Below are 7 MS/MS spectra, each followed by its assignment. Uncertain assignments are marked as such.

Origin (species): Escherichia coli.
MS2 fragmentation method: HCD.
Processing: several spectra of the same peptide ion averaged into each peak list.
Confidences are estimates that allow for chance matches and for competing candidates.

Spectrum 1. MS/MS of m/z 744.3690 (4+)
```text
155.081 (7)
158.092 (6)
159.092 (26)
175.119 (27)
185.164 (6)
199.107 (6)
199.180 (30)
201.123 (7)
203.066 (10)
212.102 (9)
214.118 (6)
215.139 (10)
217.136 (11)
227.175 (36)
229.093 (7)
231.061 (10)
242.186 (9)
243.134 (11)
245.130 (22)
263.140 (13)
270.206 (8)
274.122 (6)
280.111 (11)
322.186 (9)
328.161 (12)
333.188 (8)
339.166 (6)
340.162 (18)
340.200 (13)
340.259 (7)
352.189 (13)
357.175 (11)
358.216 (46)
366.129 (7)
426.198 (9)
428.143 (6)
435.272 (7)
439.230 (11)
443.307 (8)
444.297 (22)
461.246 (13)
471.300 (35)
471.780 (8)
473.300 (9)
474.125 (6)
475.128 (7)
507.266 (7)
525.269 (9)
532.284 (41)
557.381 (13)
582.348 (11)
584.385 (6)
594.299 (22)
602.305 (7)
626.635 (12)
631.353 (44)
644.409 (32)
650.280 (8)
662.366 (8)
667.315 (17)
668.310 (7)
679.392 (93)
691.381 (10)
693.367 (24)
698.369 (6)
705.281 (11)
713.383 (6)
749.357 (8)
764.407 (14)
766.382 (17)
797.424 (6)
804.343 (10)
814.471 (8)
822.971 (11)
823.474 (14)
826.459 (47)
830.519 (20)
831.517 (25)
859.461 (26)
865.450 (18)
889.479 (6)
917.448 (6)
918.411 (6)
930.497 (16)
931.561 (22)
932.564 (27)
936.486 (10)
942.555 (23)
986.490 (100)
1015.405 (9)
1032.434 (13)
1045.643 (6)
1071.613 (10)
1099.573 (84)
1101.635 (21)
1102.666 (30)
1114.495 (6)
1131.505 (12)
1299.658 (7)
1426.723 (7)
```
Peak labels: 175.119 (y1 +R), 333.188 (y3 +GT), 461.246 (y4 +Q), 532.284 (y5 +A), 631.353 (y6 +V), 859.461 (y8 +DI), 930.497 (y9 +A), 231.061 (b2 +DD), 158.092 (y1-NH3), 1299.658 (y25-H2O^2+), 428.143 (b5-H2O), 203.066 (a2), 159.092 (immonium W)
Best match: DDAGSLGGYLN[Deamidated]LVHTSSGLWADIVAQGTR [90%]

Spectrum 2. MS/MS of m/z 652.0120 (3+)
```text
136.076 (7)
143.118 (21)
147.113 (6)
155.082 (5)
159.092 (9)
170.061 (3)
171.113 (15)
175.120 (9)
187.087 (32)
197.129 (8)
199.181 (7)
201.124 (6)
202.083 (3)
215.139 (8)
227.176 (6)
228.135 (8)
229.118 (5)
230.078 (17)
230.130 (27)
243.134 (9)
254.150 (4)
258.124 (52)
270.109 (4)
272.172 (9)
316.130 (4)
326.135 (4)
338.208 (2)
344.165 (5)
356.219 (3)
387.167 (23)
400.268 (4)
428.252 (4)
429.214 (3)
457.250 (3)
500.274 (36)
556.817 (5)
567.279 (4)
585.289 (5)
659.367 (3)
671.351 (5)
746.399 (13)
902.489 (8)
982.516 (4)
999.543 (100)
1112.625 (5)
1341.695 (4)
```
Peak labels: 175.120 (y1 +R), 272.172 (y2 +P), 400.268 (y3 +K), 659.367 (y5 +C[Carbamidomethyl]V), 746.399 (y6 +S), 902.489 (y8 +GV), 999.543 (y9 +P), 500.274 (y9^2+), 1112.625 (y10 +I), 556.817 (y10^2+), 1341.695 (y12 +ND), 671.351 (y12^2+), 258.124 (b2 +AW), 387.167 (b3 +E), 982.516 (y9-NH3), 230.130 (a2), 155.082 (internal PG), 199.181 (internal LI-CO), 201.124 (internal DI-CO), 202.083 (internal ND-CO), 215.139 (internal EL-CO), 227.176 (internal LI), 228.135 (internal IN), 229.118 (internal DI), 230.078 (internal ND), 243.134 (internal EL), 254.150 (internal PGV), 316.130 (internal WE), 338.208 (internal ELI-H2O), 356.219 (internal ELI), 429.214 (internal WEL), 159.092 (immonium W)
Best match: AWELINDIPGVSC[Carbamidomethyl]VKPR [98%]

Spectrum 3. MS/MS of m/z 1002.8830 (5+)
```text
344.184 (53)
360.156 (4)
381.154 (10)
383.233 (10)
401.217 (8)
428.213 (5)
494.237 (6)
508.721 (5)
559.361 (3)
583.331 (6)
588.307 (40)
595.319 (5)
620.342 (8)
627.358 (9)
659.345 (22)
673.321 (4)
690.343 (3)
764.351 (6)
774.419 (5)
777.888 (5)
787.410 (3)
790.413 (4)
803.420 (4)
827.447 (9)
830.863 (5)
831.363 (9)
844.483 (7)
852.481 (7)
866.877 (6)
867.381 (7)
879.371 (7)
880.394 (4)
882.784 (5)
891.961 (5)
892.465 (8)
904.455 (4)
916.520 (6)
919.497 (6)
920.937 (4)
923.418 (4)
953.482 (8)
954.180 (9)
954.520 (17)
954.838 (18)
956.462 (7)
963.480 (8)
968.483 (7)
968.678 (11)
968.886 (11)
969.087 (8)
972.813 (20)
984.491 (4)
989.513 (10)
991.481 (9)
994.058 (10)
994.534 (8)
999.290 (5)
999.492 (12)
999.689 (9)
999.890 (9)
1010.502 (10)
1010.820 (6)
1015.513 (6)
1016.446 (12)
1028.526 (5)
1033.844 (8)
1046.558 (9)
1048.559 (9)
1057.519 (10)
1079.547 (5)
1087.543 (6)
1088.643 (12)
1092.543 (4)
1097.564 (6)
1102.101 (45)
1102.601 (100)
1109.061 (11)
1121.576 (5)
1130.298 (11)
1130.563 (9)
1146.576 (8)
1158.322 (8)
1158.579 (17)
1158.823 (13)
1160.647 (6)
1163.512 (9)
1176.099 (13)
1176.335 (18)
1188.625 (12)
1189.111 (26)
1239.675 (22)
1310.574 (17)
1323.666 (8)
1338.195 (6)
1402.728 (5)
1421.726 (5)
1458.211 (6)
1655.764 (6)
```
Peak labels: 401.217 (y3 +PER), 764.351 (y6 +MTM), 879.371 (y7 +D), 1016.446 (y8 +H), 508.721 (y8^2+), 1163.512 (y9 +F), 1310.574 (y10 +F), 1655.764 (y13 +MTI), 991.481 (y17^2+), 968.483 (y42^5+), 381.154 (b4), 494.237 (b5 +L), 972.813 (b26^3+), 1010.502 (b27^3+ +I), 999.290 (prec-H2O^5+), 999.492 (prec-NH3^5+), 968.678 (y42^5+ isotope), 968.886 (y42^5+ 2nd isotope), 969.087 (y42^5+ 3rd isotope), 999.689 (prec-NH3^5+ isotope), 999.890 (prec-NH3^5+ 2nd isotope)
Best match: DGHALSDEEIRFFIN[Deamidated]GIRDNTISEGQIAALAMTIFFHDMTMPER [75%]; else DGHALSDEEIRFFINGIRDN[Deamidated]TISEGQIAALAMTIFFHDMTMPER [15%]

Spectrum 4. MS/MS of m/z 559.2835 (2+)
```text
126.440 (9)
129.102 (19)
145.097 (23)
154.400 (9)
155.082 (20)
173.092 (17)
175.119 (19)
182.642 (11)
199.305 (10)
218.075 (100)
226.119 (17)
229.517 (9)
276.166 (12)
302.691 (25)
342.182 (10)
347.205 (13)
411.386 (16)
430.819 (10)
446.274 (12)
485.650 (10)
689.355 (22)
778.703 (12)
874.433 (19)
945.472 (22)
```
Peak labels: 175.119 (y1 +R), 276.166 (y2 +T), 347.205 (y3 +A), 446.274 (y4 +V), 689.355 (y6 +NE), 874.433 (y8 +GQ), 945.472 (y9 +A), 173.092 (b2 +AT), 155.082 (b2-H2O), 226.119 (b3-H2O), 145.097 (a2)
Best match: ATAGQNEVATR [99%]

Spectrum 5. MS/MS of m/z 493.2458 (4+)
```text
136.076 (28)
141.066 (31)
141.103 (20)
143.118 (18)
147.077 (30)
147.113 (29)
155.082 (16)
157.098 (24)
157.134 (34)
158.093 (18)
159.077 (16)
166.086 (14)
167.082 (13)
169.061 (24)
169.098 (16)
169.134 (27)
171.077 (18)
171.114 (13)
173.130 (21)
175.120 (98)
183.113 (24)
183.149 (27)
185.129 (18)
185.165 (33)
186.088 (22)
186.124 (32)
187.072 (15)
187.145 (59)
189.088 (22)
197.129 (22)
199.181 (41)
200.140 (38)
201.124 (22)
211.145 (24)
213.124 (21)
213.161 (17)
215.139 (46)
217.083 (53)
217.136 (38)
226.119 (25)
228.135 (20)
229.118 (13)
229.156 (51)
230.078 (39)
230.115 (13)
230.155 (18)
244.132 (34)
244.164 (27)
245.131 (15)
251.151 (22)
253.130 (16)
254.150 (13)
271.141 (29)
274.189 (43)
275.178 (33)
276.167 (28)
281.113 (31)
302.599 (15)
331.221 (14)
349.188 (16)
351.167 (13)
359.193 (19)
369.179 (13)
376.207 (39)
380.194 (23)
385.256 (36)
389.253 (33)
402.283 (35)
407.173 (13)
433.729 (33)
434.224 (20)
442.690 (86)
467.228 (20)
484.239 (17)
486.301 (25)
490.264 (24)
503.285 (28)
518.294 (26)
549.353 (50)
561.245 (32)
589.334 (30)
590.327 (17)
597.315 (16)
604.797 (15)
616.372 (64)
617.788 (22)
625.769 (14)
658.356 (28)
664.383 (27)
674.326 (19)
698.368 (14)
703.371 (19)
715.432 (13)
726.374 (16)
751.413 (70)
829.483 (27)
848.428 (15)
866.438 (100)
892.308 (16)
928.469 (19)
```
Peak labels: 175.120 (y1 +R), 274.189 (y2 +V), 402.283 (y3 +K), 549.353 (y4 +F), 275.178 (y4^2+), 664.383 (y5 +D), 751.413 (y6 +S), 376.207 (y6^2+), 866.438 (y7 +D), 433.729 (y7^2+), 490.264 (y8^2+ +L), 604.797 (y10^2+ +DN), 186.088 (b2 +AN), 385.256 (y3-NH3), 848.428 (y7-H2O), 169.061 (b2-NH3), 674.326 (b6-NH3), 158.093 (a2), 359.193 (internal TKE), 434.224 (y7^2+ isotope)
Best match: ANTKEFADNLDSDFKVR [99%]

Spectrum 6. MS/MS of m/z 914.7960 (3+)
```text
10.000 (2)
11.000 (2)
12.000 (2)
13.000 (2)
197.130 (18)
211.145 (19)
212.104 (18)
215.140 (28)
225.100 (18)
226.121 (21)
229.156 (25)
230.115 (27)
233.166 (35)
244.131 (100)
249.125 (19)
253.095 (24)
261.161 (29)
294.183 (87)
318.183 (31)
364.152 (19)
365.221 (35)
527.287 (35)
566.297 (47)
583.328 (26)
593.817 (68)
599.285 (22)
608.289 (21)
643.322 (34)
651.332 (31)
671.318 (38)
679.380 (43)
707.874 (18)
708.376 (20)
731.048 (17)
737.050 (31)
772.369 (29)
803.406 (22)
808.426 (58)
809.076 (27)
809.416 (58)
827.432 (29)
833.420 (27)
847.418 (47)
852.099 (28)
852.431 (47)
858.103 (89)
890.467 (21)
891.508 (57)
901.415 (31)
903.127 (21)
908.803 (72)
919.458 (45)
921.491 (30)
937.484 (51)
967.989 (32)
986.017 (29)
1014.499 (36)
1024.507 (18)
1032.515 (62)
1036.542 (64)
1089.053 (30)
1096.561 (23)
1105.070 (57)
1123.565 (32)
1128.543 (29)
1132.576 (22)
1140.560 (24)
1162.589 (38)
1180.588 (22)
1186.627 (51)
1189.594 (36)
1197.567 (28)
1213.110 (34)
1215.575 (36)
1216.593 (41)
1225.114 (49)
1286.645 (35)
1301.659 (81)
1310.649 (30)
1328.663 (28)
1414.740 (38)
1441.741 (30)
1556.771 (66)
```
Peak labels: 294.183 (y2 +FK), 365.221 (y3 +A), 566.297 (y5 +SN), 679.380 (y6 +L), 808.426 (y7 +E), 1186.627 (y10 +HLQ), 593.817 (y10^2+), 1301.659 (y11 +D), 651.332 (y11^2+), 1414.740 (y12 +I), 707.874 (y12^2+), 921.491 (y16^2+), 986.017 (y17^2+ +E), 1036.542 (y18^2+ +T), 1105.070 (y19^2+ +H), 1162.589 (y20^2+ +D), 1213.110 (y21^2+ +T), 809.076 (y21^3+), 1286.645 (y22^2+ +F), 858.103 (y22^3+), 318.183 (b3 +AVF), 671.318 (b6 +TDH), 772.369 (b7 +T), 901.415 (b8 +E), 1014.499 (b9 +L), 1128.543 (b10 +N), 1215.575 (b11 +S), 608.289 (b11^2+), 1328.663 (b12 +L), 1441.741 (b13 +I), 1556.771 (b14 +D), 847.418 (b15^2+ +H), 967.989 (b17^2+ +LQ), 1032.515 (b18^2+ +E), 1089.053 (b19^2+ +L), 1132.576 (b20^2+ +S), 1189.594 (b21^2+ +N), 1225.114 (b22^2+ +A), 919.458 (y8-NH3), 1096.561 (y19-NH3^2+), 1197.567 (b11-H2O), 599.285 (b11-H2O^2+), 1310.649 (b12-H2O), 1123.565 (b20-H2O^2+), 1180.588 (b21-H2O^2+), 1216.593 (b22-NH3^2+), 643.322 (a6), 908.803 (prec-H2O^3+), 225.100 (internal DH-CO), 249.125 (internal FT), 253.095 (internal DH), 364.152 (internal FTD), 708.376 (y12^2+ isotope), 809.416 (y21^3+ isotope)
Best match: AVFTDHTELNSLIDHLQELSNAFK [99%]

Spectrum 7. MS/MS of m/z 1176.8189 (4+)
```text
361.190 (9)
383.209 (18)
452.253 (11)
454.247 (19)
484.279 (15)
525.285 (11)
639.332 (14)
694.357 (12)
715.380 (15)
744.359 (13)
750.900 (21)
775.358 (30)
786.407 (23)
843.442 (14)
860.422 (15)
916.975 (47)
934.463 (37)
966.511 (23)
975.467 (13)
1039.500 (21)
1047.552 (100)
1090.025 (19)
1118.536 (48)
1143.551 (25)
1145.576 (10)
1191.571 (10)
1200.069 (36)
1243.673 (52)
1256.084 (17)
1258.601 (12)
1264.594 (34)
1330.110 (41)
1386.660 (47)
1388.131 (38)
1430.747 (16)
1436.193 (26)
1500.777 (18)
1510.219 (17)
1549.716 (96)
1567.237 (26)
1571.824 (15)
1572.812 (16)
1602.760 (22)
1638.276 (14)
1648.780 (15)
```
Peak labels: 452.253 (y4), 744.359 (y6 +YE), 1143.551 (y9 +QRD), 1258.601 (y10 +D), 1549.716 (y13 +PGH), 775.358 (y13^2+), 1648.780 (y14 +V), 860.422 (y15^2+ +A), 975.467 (y17^2+ +VM), 1039.500 (y19^2+ +GA), 1090.025 (y20^2+ +T), 1118.536 (y21^2+ +G), 1200.069 (y22^2+ +Y), 1264.594 (y23^2+ +E), 1330.110 (y24^2+ +M), 1386.660 (y25^2+ +L), 1436.193 (y26^2+ +V), 1567.237 (y28^2+ +N[Deamidated]F), 1602.760 (y29^2+ +A), 1638.276 (y30^2+ +A), 934.463 (b9), 1047.552 (b10 +I), 1243.673 (b12 +PV), 715.380 (b13^2+ +W), 1500.777 (b14 +A), 750.900 (b14^2+), 1571.824 (b15 +A), 786.407 (b15^2+), 1191.571 (y22-NH3^2+), 1256.084 (y23-NH3^2+), 383.209 (internal PVW), 454.247 (internal PVWA), 525.285 (internal PVWAA), 1572.812 (b15 isotope)
Best match: AVHPLTGEEIPVWAAN[Deamidated]FVLMEYGTGAVMAVPGHDQRDYEFASK [99%]